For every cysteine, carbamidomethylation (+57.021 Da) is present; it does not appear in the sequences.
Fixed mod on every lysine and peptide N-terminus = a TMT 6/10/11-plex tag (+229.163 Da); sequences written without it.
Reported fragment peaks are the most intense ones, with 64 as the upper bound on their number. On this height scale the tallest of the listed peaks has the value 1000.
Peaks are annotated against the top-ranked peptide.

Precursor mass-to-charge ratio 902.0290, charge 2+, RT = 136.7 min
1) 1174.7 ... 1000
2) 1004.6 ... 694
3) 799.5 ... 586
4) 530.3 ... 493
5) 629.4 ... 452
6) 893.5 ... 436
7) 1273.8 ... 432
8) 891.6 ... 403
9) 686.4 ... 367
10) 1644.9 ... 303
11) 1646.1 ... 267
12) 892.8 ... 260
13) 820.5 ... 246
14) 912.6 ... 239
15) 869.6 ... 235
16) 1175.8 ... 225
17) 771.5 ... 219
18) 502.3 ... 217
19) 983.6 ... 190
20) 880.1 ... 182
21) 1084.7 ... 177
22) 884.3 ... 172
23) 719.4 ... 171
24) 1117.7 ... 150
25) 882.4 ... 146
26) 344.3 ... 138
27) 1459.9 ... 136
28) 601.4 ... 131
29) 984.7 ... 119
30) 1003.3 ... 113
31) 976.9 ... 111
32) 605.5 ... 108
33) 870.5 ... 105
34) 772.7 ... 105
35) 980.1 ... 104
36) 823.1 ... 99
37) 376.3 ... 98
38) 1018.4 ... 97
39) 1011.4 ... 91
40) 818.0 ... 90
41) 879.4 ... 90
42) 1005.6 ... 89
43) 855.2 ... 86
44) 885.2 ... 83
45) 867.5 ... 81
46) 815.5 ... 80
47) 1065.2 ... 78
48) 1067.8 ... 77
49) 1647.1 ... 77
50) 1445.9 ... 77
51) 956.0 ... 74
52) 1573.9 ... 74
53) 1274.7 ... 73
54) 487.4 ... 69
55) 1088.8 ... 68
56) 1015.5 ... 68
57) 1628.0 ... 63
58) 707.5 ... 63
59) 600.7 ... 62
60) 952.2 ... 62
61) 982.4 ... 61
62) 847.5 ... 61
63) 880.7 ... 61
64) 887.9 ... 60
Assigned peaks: y1 +K 376.3; y3 +TQ 605.5; y4 +N 719.4; y5 +T 820.5; y6 +A 891.6; y7 +L 1004.6; y8 +I 1117.7; y9 +G 1174.7; y10 +V 1273.8; y11 +W 1459.9; b1 +N 344.3; b2 +W 530.3; b3 +V 629.4; b4 +G 686.4; b5 +I 799.5; b6 +L 912.6; b7 +A 983.6; b8 +T 1084.7; y2-NH3 487.4; a2 502.3; a3 601.4; a5 771.5; b7 iso1 984.7; y7 iso1 1005.6; y9 iso1 1175.8; y10 iso1 1274.7
First choice: NWVGILATNTQK
How sure: almost certain
PTMs: only the fixed ones
Theoretical neutral mass: 1802.0456 Da
Mass error: -1.2 ppm
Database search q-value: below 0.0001
Protein: Interferon-induced GTP-binding protein Mx2 (MX2, P20592)
Location: 460-471
Organism: Homo sapiens
Observed mass: 1802.043 Da

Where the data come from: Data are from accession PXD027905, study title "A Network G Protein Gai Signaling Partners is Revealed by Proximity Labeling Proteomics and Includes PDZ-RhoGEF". The biological source of the sample is Homo sapiens. Proteolytic enzyme: trypsin. Run on Orbitrap Fusion, fragmented with CID. Expect fragment mass errors of up to 0.5 m/z.